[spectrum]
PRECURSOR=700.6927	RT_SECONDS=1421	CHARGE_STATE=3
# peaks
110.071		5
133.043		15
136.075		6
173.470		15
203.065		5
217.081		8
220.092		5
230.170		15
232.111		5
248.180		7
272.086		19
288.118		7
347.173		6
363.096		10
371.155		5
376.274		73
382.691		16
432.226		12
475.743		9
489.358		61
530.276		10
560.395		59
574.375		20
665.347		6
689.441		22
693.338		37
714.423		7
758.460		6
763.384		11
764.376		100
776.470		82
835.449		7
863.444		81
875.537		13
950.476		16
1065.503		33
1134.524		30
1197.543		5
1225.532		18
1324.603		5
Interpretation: [TMT6plex]-DQGYAVSDC[Carbamidomethyl]VSEALK[TMT6plex] (0.99)
PTMs: a TMT 6/10/11-plex tag on the N-terminus, carbamidomethylation on C9 and a TMT 6/10/11-plex tag on K15
Formula: C84[13C]8H148N20[15N]2O31S
Calculated monoisotopic mass: 2099.0611 Da
Error: -2.3 ppm
Matched intensity: 80%
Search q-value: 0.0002
Precursor neutral mass: 2099.056 Da
Order not fixed by the main ion series: D1-G3
Labelled peaks: 376.27 = y1; 489.36 = y2; 560.40 = y3; 689.44 = y4; 776.47 = y5; 875.54 = y6; 530.28 = b3; 693.34 = b4; 764.38 = b5; 863.44 = b6; 950.48 = b7; 1065.50 = b8; 1225.53 = b9; 1324.60 = b10; 758.46 = y5-H2O; 665.35 = a4; 835.45 = a6; 1197.54 = a9; 203.07 = int(SD); 217.08 = int(SE); 288.12 = int(SEA); 363.10 = int(SDC[Carbamidomethyl]); 133.04 = C(cam) immonium; 136.08 = Y immonium; 230.17 = tag ion

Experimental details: Source species: Thermochaetoides thermophila. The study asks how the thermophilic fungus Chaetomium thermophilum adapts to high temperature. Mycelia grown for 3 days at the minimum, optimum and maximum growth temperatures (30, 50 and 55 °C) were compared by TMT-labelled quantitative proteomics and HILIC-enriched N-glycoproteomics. The sample: strain: CGMCC 3.17990; material: mycelium; medium: CCM medium; time: 3 days growth; temperature: 30, 50 and 55 °C mixed in one TMT set; fraction: 10. Digestion of the proteins employed trypsin. These are HCD spectra acquired on Q Exactive Plus.